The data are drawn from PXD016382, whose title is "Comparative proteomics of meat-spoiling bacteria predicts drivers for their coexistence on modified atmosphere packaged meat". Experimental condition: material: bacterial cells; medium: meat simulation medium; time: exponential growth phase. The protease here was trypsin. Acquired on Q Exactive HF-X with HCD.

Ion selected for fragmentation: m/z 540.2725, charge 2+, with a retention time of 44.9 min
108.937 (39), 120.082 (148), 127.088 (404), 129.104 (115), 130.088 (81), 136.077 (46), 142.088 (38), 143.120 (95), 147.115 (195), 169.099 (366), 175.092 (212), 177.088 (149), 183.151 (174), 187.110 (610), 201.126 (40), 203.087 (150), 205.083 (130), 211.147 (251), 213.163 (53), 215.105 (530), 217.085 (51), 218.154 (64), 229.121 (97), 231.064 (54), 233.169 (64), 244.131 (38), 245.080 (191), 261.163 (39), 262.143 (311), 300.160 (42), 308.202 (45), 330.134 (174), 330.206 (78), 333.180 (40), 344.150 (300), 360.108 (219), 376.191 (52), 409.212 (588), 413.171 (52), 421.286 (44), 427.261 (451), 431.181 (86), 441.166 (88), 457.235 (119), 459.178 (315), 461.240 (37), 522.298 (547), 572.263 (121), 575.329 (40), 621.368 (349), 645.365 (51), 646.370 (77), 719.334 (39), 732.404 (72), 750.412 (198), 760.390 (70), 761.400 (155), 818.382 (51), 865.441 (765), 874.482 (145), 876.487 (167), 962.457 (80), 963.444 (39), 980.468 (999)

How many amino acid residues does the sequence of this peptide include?
Residue count: 9.

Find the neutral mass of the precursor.
It is 1078.530 Da, since (m/z − 1.00728) × 2 gives that value.

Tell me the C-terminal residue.
Residue: lysine (K).

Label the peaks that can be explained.
120.082 [imm(F)]; 129.104 [y1-H2O]; 130.088 [y1-NH3]; 147.115 [y1]; 187.110 [a2]; 201.126 [int EV-CO]; 213.163 [int VL]; 215.105 [b2]; 217.085 [int DE-CO]; 229.121 [int EV]; 231.064 [int DD]; 233.169 [int LF-CO]; 244.131 [y2-H2O]; 245.080 [int DE]; 261.163 [int LF]; 262.143 [y2]; 330.134 [b3]; 344.150 [int DEV]; 360.108 [int DDE]; 376.191 [int LFD]; 409.212 [y3]; 431.181 [a4]; 441.166 [b4-H2O]; 457.235 [int DEVL]; 459.178 [b4]; 522.298 [y4]; 621.368 [y5]; 732.404 [y6-H2O]; 750.412 [y6]; 865.441 [y7]; 962.457 [y8-H2O]; 963.444 [y8-NH3]; 980.468 [y8]

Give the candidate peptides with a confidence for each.
VDDEVLFDK (confidence 0.99)